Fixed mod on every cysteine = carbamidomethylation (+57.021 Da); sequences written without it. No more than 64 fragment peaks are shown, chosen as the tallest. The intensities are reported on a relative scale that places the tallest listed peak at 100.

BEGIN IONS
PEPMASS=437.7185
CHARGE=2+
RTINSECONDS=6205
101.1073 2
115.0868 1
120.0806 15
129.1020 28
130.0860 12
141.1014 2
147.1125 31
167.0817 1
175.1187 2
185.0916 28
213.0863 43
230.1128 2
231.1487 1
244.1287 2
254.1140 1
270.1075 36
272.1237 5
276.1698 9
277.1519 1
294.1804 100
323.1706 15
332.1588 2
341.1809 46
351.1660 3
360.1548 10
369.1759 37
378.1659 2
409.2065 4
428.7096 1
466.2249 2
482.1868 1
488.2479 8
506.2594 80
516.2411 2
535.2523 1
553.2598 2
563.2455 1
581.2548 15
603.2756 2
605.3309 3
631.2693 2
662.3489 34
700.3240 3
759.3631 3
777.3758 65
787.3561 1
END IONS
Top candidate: PDGVPDFK (99%)
Modifications: none | Chemical formula: C40H59N9O13 | Theoretical neutral mass: 873.4232 Da | Matched intensity: 93% | Bond coverage: 7 of 7 | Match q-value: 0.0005 | Precursor neutral mass: 873.422 Da | Order not fixed by the main ion series: none
Fragment ions: y1+ at 147.1125 | y2+ at 294.1804 | y3+ at 409.2065 | y4+ at 506.2594 | y5+ at 605.3309 | y6+ at 662.3489 | y7+ at 777.3758 | b2+ at 213.0863 | b3+ at 270.1075 | b4+ at 369.1759 | b5+ at 466.2249 | b6+ at 581.2548 | y1-H2O+ at 129.1020 | y1-NH3+ at 130.0860 | y2-H2O+ at 276.1698 | y2-NH3+ at 277.1519 | y4-H2O+ at 488.2479 | y7-H2O+ at 759.3631 | b4-H2O+ at 351.1660 | b6-H2O+ at 563.2455 | a2+ at 185.0916 | a4+ at 341.1809 | a6+ at 553.2598 | precursor-H2O++ at 428.7096 | int(DGV) at 272.1237 | int(PDF) at 360.1548 | immonium K at 101.1073 | immonium F at 120.0806

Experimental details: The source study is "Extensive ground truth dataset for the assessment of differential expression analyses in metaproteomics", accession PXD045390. Cleavage enzyme: trypsin. The spectra come from Orbitrap Exploris 480, and fragmentation was by HCD.